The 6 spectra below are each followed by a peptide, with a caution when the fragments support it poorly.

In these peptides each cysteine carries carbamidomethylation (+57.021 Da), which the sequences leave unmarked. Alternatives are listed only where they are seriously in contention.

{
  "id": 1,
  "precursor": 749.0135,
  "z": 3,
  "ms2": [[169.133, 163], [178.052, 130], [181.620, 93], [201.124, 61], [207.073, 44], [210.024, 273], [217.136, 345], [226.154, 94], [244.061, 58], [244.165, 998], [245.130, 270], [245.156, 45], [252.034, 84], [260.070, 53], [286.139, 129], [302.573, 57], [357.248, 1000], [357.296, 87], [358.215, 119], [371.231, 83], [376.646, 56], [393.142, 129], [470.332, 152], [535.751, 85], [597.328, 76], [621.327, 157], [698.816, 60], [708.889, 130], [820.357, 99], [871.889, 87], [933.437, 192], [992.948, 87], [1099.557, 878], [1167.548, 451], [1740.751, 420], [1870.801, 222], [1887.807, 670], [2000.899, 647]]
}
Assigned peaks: y9 933.44, y10++ 535.75, y11 1167.55, y13++ 698.82, y15++ 820.36, y16 1740.75, y17 1887.81, y18 2000.90, b2 245.13, b3 358.22, y17-NH3 1870.80, a2 217.14
Top candidate: IMLFTNEDNPHGNDSAK(+27.99)ASR
Estimated confidence: 0.15
Not ruled out: IMLFTNEDNPHGNDS(+27.99)AKASR [0.10]; IMLFTNEDNPHGNDSAKAS(+27.99)R [0.10]
Measured neutral mass: 2244.019 Da

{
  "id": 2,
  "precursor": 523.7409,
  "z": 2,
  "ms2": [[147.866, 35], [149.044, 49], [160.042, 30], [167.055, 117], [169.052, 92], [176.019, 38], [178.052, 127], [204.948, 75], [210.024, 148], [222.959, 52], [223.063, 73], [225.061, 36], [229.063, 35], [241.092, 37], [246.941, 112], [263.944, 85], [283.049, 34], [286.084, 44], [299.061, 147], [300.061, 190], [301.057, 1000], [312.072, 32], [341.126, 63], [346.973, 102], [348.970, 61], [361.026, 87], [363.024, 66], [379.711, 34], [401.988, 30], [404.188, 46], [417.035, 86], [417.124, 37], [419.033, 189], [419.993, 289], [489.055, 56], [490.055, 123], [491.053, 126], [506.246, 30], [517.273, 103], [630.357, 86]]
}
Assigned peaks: y3 404.19, y4 517.27, y5 630.36, b2 229.06, b3 286.08, b4 417.12
Top candidate: MN(-17.03)GMLLNDR
Estimated confidence: 0.35
Measured neutral mass: 1045.467 Da

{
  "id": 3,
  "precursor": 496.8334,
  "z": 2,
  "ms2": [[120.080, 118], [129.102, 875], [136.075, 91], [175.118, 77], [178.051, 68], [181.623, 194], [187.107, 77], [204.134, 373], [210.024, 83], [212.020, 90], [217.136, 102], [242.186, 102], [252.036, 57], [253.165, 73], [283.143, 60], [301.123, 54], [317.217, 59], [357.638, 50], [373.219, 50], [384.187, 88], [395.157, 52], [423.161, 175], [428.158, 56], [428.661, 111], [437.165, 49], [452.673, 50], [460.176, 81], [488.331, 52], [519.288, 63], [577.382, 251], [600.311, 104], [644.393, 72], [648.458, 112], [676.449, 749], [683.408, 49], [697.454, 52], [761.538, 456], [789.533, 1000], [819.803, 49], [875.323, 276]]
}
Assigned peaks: y2 204.13, y3 317.22, y7 697.45, b5 577.38, b6 676.45, b7 789.53, y2-NH3 187.11, b4-H2O 488.33, a6 648.46, a7 761.54
Top candidate: (+26.02)-LRPIAVIKG
Estimated confidence: 0.80
Measured neutral mass: 991.652 Da

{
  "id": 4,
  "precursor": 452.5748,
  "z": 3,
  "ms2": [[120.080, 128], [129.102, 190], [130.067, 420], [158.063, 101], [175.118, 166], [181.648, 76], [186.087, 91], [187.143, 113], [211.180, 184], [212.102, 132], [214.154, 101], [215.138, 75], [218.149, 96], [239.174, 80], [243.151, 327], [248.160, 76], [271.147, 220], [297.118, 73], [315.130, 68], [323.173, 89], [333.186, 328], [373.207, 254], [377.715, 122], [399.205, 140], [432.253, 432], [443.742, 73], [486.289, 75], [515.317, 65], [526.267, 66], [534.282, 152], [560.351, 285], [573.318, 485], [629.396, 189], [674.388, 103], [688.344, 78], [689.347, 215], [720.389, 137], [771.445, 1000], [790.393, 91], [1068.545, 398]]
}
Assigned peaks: y1 175.12, y3 333.19, y4 432.25, y5 560.35, y6 674.39, y7 771.45, y8++ 443.74, b1 158.06, b2 271.15, b3 399.21, y7-NH3++ 377.72, y10-NH3 1068.55, y10-H2O++ 534.28, a1 130.07, a2 243.15, internal PN 212.10, internal QAD 315.13
Top candidate: (+26.02)-MLQADPNKVSAR
Estimated confidence: 0.85
PTMs: an acetaldehyde adduct on the N-terminus
Backbone bonds with an ion: 10 of 11
Measured neutral mass: 1354.703 Da
Residues the ladder does not order: S10-A11

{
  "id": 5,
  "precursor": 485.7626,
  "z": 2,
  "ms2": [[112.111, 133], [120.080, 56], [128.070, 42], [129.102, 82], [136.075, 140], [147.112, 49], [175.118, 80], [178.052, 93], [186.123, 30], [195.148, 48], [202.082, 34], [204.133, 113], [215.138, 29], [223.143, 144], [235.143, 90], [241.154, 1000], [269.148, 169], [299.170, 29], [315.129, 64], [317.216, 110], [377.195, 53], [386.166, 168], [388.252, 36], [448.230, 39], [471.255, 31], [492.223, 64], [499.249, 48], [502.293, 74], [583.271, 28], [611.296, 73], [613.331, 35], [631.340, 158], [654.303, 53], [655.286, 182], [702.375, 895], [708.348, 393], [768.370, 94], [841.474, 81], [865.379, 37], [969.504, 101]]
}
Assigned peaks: y1 147.11, y2 204.13, y3 317.22, y4 388.25, y5 502.29, y6 631.34, y7 702.38, b2 269.15, b5 583.27, b6 654.30, y1-H2O 129.10, y2-H2O 186.12, y6-H2O 613.33, a1 128.07, a2 241.15, internal NAL 299.17, internal AEN 315.13, internal AENA 386.17
Top candidate: (+26.02)-EIAENALGK
Estimated confidence: 0.80
Measured neutral mass: 969.511 Da

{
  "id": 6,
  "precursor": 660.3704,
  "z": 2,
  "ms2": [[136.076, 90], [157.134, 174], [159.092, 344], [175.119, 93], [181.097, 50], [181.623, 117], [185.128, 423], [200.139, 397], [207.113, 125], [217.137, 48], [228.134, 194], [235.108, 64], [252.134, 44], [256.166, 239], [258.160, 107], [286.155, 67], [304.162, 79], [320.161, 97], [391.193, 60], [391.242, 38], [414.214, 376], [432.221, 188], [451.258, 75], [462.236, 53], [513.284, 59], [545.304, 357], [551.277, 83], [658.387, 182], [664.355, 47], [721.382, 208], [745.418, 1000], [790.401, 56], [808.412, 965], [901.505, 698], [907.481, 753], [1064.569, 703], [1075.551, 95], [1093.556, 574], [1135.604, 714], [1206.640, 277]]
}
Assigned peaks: y1 175.12, y2 304.16, y3 432.22, y4 545.30, y5 658.39, y6 745.42, y7 901.51, y7++ 451.26, y8 1064.57, y9 1135.60, y10 1206.64, b2 185.13, b3 256.17, y2-H2O 286.16, y3-H2O 414.21, a2 157.13, internal AY-CO 207.11, internal AY 235.11, internal YK(+27.99) 320.16, internal AAYK(+27.99) 462.24, Y immonium 136.08
Top candidate: IAAYK(+27.99)SILQER
Estimated confidence: 0.90
PTMs: formylation on K5
Backbone bonds with an ion: 10 of 10
Measured neutral mass: 1318.726 Da
Residues the ladder does not order: none

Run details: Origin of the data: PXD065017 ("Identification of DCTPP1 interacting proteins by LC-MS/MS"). Organism(s): Homo sapiens. The study identifies proteins interacting with DCTPP1 in a human first-trimester extravillous trophoblast cell line, to explain how DCTPP1 protects against oxidative stress and apoptosis. HA-tagged DCTPP1 was immunoprecipitated with anti-HA beads and compared with control immunoprecipitates, three replicates each, by label-free LC-MS/MS. Anti-HA immunoprecipitation from cell lysates with Dynabeads A, SDS-PAGE, in-gel reduction, alkylation and trypsin digestion, C18 StageTip cleanup; nanoLC-MS/MS on Orbitrap, data-dependent HCD, label-free quantification with MaxQuant. Proteins were proteolysed with trypsin. The mass spectrometer used for acquisition was Orbitrap Eclipse. Where isotope peaks gave a fragment's charge, it was converted to its singly charged m/z.